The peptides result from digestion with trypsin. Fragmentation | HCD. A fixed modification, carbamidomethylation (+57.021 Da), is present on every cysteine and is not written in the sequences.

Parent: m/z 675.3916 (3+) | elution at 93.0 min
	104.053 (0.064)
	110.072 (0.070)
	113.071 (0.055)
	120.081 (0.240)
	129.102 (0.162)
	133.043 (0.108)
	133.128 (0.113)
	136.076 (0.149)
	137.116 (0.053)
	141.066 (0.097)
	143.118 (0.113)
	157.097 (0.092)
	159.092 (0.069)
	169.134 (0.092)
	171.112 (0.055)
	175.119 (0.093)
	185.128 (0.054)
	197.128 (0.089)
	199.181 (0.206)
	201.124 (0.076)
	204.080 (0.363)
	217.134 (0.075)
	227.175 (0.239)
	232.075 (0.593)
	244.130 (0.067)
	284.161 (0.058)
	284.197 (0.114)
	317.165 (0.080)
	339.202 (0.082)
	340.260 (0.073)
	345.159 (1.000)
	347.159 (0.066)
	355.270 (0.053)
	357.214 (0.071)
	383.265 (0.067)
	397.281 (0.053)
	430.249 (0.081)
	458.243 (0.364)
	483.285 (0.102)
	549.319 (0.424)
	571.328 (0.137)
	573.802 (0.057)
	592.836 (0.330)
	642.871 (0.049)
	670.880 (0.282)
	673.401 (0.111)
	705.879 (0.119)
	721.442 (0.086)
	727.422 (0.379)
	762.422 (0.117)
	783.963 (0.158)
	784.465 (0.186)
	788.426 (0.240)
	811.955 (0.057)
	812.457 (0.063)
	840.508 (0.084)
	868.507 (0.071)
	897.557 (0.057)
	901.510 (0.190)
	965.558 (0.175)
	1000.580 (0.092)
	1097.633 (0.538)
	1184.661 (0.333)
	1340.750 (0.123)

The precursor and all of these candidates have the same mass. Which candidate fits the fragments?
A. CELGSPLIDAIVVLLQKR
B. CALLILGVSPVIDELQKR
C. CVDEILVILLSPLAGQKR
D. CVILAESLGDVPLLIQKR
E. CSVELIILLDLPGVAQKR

Candidate B.

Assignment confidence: 0.99
Assignments: {"129.102": "int GV-CO", "133.043": "a1+", "143.118": "int LG-CO", "157.097": "int GV", "169.134": "int PV-CO", "171.112": "int LG", "175.119": "y1+", "185.128": "int AL", "197.128": "int PV", "199.181": "int LL-CO", "204.080": "a2+", "227.175": "int LL", "232.075": "b2+", "244.130": "int GVS", "284.161": "int VSP", "284.197": "int ILG", "317.165": "a3+", "340.260": "int LLI", "345.159": "b3+", "357.214": "int LGVS", "383.265": "int ILGV", "397.281": "int LILG", "430.249": "a4+", "458.243": "b4+", "549.319": "y9++", "571.328": "b5+", "592.836": "y10++", "670.880": "y12++", "673.401": "y5+", "727.422": "y13++", "783.963": "y14++", "784.465": "y14++ 13C", "788.426": "y6+", "840.508": "b8+", "901.510": "y7+", "1000.580": "y8+", "1097.633": "y9+", "1184.661": "y10+", "1340.750": "y12+"}